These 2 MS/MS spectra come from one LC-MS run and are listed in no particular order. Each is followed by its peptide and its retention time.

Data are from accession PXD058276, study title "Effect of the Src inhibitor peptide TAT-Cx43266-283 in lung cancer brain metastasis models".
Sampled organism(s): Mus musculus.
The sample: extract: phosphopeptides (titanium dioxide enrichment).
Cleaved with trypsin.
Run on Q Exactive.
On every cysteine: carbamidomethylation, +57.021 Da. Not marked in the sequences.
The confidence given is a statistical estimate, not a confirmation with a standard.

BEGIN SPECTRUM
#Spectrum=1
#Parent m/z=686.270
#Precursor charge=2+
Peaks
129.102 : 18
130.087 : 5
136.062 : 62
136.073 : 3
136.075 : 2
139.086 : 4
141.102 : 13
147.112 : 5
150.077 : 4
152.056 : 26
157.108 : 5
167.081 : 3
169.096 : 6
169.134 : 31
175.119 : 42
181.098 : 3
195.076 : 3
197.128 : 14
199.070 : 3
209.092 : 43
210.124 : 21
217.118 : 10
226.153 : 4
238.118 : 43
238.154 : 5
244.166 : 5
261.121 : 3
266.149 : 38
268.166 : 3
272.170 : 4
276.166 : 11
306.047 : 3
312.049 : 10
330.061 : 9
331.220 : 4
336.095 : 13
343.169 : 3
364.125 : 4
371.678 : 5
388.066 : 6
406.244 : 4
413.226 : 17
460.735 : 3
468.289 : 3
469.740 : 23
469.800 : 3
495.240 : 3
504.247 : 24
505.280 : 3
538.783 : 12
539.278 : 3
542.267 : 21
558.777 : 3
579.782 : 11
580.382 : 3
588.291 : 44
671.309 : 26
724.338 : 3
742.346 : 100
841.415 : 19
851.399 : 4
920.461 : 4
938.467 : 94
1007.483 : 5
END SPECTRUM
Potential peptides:
1. S[Phospho]VS[Phospho]PVAEEHTR	very strong, 99%
Fragment annotation: 175.119 y1+, 276.166 y2+, 413.226 y3+, 542.267 y4+, 671.309 y5+, 742.346 y6+, 371.678 y6++, 841.415 y7+, 938.467 y8+, 469.740 y8++, 157.108 y1-H2O+, 724.338 y6-H2O+, 920.461 y8-H2O+, 460.735 y8-H2O++, 1007.483 y9-H3PO4+, 504.247 y9-H3PO4++, 169.096 b2-H3PO4+, 336.095 b3-H3PO4+, 169.134 internal PV-CO, 197.128 internal PV, 268.166 internal PVA, 364.125 internal VS[Phospho]P
RT (min): 31.4

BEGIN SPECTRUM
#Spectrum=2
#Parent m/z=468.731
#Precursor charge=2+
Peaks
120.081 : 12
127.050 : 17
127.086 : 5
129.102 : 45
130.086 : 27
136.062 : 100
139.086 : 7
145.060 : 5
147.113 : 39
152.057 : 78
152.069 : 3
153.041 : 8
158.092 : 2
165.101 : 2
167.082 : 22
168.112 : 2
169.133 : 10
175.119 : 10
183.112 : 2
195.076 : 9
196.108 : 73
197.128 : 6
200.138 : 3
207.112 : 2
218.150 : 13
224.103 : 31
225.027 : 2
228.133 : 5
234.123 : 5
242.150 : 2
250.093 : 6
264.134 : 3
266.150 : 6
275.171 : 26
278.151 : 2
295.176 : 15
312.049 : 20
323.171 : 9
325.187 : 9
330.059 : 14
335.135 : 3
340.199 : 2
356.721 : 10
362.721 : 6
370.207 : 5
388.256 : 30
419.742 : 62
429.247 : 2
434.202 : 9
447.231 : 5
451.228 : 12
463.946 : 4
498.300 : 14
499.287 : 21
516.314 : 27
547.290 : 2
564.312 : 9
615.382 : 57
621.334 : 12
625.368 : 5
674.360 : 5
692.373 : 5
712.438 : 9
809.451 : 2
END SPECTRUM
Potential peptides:
1. GS[Phospho]PVQLGAK	very strong, 99%
Fragment annotation: 147.113 y1+, 218.150 y2+, 275.171 y3+, 388.256 y4+, 516.314 y5+, 615.382 y6+, 712.438 y7+, 356.721 y7++, 225.027 b2+, 129.102 y1-H2O+, 130.086 y1-NH3+, 200.138 y2-H2O+, 499.287 y5-NH3+, 127.050 b2-H3PO4+, 224.103 b3-H3PO4+, 323.171 b4-H3PO4+, 451.228 b5-H3PO4+, 564.312 b6-H3PO4+, 621.334 b7-H3PO4+, 692.373 b8-H3PO4+, 419.742 prec-H3PO4++, 169.133 internal PV-CO, 197.128 internal PV, 228.133 internal VQ, 242.150 internal QL, 325.187 internal PVQ, 370.207 internal QLGA
RT (min): 33.4